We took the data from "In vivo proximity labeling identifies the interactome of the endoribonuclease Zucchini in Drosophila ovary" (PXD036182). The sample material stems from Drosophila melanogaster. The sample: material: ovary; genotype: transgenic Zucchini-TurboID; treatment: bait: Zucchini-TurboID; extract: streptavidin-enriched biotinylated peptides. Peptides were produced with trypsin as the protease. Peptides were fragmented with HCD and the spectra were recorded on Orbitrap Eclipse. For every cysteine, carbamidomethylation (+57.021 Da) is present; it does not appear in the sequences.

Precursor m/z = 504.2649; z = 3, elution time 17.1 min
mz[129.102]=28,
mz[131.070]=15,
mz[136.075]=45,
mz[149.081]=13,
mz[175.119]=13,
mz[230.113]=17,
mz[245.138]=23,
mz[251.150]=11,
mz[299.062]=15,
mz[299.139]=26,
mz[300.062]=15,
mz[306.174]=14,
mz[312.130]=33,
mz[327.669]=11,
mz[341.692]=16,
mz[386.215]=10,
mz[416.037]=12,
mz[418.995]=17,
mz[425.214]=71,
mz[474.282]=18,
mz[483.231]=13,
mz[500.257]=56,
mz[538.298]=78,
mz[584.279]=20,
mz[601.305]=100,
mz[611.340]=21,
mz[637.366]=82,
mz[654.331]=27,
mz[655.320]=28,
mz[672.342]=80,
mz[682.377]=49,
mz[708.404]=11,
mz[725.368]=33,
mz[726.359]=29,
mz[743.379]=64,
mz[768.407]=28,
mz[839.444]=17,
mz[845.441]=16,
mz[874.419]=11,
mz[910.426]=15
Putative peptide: SSHLIVMAATNRPN (prob. 0.99)
Modified residues: none | Elemental formula: C63H107N21O20S | Calculated mass: 1509.7722 Da | Explained intensity: 68% | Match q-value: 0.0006 | Measured neutral mass: 1509.773 Da | Order taken from the database: S1-H3, P13-N14
Peaks accounted for: {"y5+": 601.305, "b6+": 637.366, "y6+": 672.342, "b5+": 538.298, "b4+": 425.214, "y7+": 743.379, "y4+": 500.257, "y7-H2O+": 725.368, "b3+": 312.130, "y7-NH3+": 726.359, "y6-NH3+": 655.320, "b7+": 768.407, "y6-H2O+": 654.331, "y5-NH3+": 584.279, "y2+": 230.113, "b8+": 839.444, "y4-NH3+": 483.231, "y8+": 874.419, "y6-H2O++": 327.669, "internal-HL": 251.150, "y3+": 386.215}